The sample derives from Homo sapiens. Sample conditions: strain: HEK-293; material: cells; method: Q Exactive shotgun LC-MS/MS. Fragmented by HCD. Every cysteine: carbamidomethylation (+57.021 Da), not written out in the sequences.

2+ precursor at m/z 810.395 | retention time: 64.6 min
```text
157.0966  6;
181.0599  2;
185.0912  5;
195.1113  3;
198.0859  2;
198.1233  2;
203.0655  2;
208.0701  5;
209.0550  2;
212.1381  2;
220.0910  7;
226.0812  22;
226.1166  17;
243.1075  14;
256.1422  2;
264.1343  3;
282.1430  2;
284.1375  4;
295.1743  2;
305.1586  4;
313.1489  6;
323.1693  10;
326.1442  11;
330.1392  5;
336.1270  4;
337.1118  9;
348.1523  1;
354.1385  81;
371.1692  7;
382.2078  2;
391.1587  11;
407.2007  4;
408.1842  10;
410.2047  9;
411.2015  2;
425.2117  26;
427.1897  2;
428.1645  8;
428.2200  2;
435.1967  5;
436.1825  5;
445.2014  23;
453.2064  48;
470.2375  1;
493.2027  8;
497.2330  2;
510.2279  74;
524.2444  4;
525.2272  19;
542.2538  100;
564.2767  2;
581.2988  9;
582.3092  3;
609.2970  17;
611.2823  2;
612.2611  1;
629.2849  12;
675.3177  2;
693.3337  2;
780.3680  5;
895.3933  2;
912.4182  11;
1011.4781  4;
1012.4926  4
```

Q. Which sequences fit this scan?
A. (pyro)-QNQVGVVPWSPPQSN, probability 0.99

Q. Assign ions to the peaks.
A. 220.0910 is y2 +SN, 348.1523 is y3 +Q, 445.2014 is y4 +P, 542.2538 is y5 +P, 629.2849 is y6 +S, 912.4182 is y8 +PW, 1011.4781 is y9 +V, 226.0812 is b2 +(pyro)-QN, 354.1385 is b3 +Q, 453.2064 is b4 +V, 510.2279 is b5 +G, 609.2970 is b6 +V, 203.0655 is y2-NH3, 330.1392 is y3-H2O, 427.1897 is y4-H2O, 524.2444 is y5-H2O, 525.2272 is y5-NH3, 612.2611 is y6-NH3, 895.3933 is y8-NH3, 208.0701 is b2-H2O, 209.0550 is b2-NH3, 336.1270 is b3-H2O, 337.1118 is b3-NH3, 435.1967 is b4-H2O, 436.1825 is b4-NH3, 493.2027 is b5-NH3, 198.0859 is a2, 326.1442 is a3, 425.2117 is a4, 581.2988 is a6, 157.0966 is VG internal, 185.0912 is SP internal, 195.1113 is PP internal, 198.1233 is PQ-CO internal, 226.1166 is PQ internal, 243.1075 is NQ internal, 256.1422 is PW-CO internal, 264.1343 is SPP-H2O internal, 282.1430 is SPP internal, 284.1375 is PW internal, 313.1489 is PQS internal, 323.1693 is PPQ internal, 371.1692 is PWS internal, 470.2375 is VPWS internal, 693.3337 is PWSPPQ internal

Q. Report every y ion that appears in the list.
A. y2, y3, y4, y5, y6, y8 and y9.

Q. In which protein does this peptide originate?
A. ATP-dependent RNA helicase A (DHX9, Q08211), residues 324 to 338.

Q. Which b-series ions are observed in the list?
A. b2, b3, b4, b5 and b6.